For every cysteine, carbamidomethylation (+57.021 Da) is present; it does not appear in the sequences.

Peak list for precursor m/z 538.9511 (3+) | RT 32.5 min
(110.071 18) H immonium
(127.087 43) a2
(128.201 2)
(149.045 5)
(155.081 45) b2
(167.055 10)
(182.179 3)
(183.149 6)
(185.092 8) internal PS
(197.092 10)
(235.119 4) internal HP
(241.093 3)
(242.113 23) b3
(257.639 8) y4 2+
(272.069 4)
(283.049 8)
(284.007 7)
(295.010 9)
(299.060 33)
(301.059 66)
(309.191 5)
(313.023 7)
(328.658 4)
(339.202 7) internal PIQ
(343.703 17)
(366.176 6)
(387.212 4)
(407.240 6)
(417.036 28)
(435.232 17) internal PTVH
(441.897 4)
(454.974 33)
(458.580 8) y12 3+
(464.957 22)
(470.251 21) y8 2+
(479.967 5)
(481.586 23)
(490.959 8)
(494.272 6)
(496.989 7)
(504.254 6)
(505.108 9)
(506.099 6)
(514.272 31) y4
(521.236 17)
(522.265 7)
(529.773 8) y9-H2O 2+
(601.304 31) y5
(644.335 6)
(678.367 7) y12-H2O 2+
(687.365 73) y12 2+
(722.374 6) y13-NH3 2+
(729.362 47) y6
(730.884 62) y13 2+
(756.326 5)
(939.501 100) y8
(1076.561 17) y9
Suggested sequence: GPSPTVHPIQSPQNR - 0.99
Molecular formula: C69H111N23O22 | Calculated mass: 1613.8274 Da | Precursor error: +2.5 ppm | Source protein: Cytosolic arginine sensor for mTORC1 subunit 1 (CASTOR1, Q8WTX7) | Species: Homo sapiens | Precursor neutral mass: 1613.831 Da

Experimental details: Origin (species): Homo sapiens. Ion dissociation was performed by HCD.